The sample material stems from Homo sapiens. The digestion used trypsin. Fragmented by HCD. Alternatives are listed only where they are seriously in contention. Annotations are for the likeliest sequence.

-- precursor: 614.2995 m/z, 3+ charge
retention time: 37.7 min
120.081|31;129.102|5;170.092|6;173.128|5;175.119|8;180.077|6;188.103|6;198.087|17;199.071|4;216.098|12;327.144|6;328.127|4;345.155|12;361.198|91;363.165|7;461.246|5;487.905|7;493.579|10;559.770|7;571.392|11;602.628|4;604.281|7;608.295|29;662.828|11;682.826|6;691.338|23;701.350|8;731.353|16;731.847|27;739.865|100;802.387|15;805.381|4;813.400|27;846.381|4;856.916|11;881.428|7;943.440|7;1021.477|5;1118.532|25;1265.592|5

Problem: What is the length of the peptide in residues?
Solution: Residue count: 16.

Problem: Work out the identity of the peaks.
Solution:
y1	175.119
y2	361.198
y4	604.281
y7	846.381
y8	943.440
y11++	662.828
y12++	691.338
y13++	739.865
y13+++	493.579
y14++	813.400
y15++	856.916
b2	216.098
b3	363.165
y12-NH3++	682.826
y13-NH3++	731.353
b2-H2O	198.087
b2-NH3	199.071
b3-H2O	345.155
b8-NH3	881.428
b14-H2O++	731.847
a2	188.103
precursor-H2O+++	608.295
imm. F	120.081

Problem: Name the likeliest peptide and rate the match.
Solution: QSFPGPRQPNGAQDWR
Chance of being right: 99%